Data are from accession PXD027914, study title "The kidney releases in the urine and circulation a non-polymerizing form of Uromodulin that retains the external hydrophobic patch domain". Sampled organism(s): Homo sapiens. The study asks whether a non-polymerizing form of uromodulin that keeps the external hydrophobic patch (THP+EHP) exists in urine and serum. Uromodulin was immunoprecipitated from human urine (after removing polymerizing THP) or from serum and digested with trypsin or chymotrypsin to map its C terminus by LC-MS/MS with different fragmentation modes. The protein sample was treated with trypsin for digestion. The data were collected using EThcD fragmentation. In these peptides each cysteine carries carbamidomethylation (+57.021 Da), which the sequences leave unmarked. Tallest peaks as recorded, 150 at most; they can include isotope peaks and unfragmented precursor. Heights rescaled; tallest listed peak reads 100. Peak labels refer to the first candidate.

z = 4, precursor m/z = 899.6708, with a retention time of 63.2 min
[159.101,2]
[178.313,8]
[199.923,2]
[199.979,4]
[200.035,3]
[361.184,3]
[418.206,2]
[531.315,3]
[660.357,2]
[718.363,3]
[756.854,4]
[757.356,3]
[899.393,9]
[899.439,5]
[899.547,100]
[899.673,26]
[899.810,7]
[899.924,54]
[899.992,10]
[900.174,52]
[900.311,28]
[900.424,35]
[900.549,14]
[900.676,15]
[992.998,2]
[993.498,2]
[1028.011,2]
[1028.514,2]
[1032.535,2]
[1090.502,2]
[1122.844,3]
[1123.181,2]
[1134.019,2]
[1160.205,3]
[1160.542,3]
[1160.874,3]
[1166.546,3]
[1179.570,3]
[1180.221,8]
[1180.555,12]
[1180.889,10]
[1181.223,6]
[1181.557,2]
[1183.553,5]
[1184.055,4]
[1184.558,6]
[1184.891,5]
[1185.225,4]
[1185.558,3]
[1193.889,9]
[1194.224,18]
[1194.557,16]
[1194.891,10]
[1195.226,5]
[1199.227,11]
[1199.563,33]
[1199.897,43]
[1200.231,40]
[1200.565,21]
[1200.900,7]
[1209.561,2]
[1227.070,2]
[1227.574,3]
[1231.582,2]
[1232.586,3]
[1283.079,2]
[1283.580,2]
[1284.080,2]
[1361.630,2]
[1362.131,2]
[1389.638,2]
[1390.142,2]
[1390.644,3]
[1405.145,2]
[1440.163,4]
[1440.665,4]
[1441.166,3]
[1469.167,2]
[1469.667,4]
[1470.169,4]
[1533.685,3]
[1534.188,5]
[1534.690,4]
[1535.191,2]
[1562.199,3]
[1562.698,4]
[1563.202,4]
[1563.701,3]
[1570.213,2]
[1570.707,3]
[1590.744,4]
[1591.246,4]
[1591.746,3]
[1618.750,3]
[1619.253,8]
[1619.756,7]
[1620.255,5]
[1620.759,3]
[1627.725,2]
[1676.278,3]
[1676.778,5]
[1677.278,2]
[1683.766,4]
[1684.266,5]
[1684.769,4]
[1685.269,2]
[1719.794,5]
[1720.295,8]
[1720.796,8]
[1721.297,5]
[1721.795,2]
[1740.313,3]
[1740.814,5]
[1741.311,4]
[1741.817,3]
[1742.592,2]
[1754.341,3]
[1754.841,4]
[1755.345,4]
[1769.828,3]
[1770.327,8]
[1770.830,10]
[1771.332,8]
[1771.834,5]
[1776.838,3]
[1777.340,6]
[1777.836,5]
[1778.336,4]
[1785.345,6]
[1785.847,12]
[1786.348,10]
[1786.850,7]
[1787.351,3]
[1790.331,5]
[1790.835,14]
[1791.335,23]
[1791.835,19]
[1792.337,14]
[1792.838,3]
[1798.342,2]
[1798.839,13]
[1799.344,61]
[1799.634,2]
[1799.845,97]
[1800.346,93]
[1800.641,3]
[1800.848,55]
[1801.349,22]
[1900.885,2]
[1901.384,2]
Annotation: [(1570.213, "y_31++"), (159.101, "z_1"), (718.363, "z_8"), (1231.582, "z_13"), (992.998, "z_21++"), (1209.561, "z_25++"), (1283.079, "z_26++"), (1469.167, "z_29++"), (1533.685, "z_30++"), (1562.199, "z_31++"), (1160.205, "z_34+++"), (531.315, "c_5"), (660.357, "c_6"), (1032.535, "c_9"), (1090.502, "c_20++"), (1134.019, "c_21++"), (1227.070, "c_23++"), (1389.638, "c_26++"), (1440.163, "c_27++"), (1590.744, "c_30++"), (1619.253, "c_31++"), (1719.794, "c_34++"), (361.184, "z_4+H"), (418.206, "z_5+H"), (1232.586, "z_13+H"), (899.673, "precursor++++"), (1199.227, "precursor+++"), (1798.342, "precursor++"), (899.924, "precursor++++ 13C"), (900.174, "precursor++++ 13C2"), (900.424, "precursor++++ 13C3"), (993.498, "z_21++ 13C"), (1160.542, "z_34+++ 13C"), (1160.874, "z_34+++ 13C2"), (1199.563, "precursor+++ 13C"), (1199.897, "precursor+++ 13C2"), (1200.231, "precursor+++ 13C3"), (1227.574, "c_23++ 13C"), (1283.580, "z_26++ 13C"), (1284.080, "z_26++ 13C2"), (1390.142, "c_26++ 13C"), (1390.644, "c_26++ 13C2"), (1440.665, "c_27++ 13C"), (1441.166, "c_27++ 13C2"), (1469.667, "z_29++ 13C"), (1470.169, "z_29++ 13C2"), (1534.188, "z_30++ 13C"), (1534.690, "z_30++ 13C2"), (1535.191, "z_30++ 13C3"), (1562.698, "z_31++ 13C"), (1563.202, "z_31++ 13C2"), (1563.701, "z_31++ 13C3"), (1570.707, "y_31++ 13C"), (1591.246, "c_30++ 13C"), (1591.746, "c_30++ 13C2"), (1619.756, "c_31++ 13C"), (1620.255, "c_31++ 13C2"), (1620.759, "c_31++ 13C3"), (1720.295, "c_34++ 13C"), (1720.796, "c_34++ 13C2"), (1721.297, "c_34++ 13C3")]
Top candidate: TLLEGEESRM[Oxidation]SGECAPNVSVSVSTSHTTISGGGSR [99%]
Modifications: oxidation on M10 | Formula: C143H239N45O59S2 | Precursor mass error: +0.4 ppm | Intensity explained: 33% | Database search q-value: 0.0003 | Organism: Homo sapiens | Observed mass: 3594.654 Da